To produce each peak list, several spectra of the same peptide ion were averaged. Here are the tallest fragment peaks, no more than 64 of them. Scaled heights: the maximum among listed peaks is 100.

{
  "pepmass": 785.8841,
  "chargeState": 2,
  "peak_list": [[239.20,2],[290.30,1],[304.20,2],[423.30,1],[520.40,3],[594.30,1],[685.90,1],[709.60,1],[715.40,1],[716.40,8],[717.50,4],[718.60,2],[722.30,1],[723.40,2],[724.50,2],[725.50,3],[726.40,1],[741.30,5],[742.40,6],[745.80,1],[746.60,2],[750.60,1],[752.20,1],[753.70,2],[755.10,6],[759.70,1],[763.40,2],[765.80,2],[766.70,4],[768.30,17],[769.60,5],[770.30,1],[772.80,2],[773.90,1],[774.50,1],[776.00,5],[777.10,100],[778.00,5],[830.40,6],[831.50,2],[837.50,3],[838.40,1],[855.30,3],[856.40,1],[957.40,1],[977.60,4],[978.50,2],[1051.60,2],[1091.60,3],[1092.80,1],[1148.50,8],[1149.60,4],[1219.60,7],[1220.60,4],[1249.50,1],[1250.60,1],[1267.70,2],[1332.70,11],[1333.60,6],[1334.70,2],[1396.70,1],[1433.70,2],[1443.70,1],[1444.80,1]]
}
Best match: HTLAGNFNPVSEER
Match confidence: 0.99
Calculated mass: 1569.7536 Da
Bond coverage: 9 of 13
Source protein: Cation-dependent mannose-6-phosphate receptor (M6pr, Q6AY20)
Taxon: Rattus norvegicus
Order not shown by the fragments: H1-T2, P9-V10, S11-E12, E13-R14
Annotation: 777.10 [precursor-H2O++], 1332.70 [y12], 716.40 [y6], 1148.50 [y10], 1219.60 [y11], 1333.60 [y12 M+1], 830.40 [y7], 741.30 [b7], 977.60 [y8], 1149.60 [y10 M+1], 1220.60 [y11 M+1], 855.30 [b8], 520.40 [y4], 1091.60 [y9], 837.50 [b8-H2O], 304.20 [y2], 724.50 [b7-NH3], 723.40 [b7-H2O], 831.50 [y7 M+1], 978.50 [y8 M+1], 856.40 [b8 M+1]

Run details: The biological source of the sample is Rattus norvegicus. Spectra were acquired by CID fragmentation. Fragment masses are of low resolution, good to about 0.5 m/z.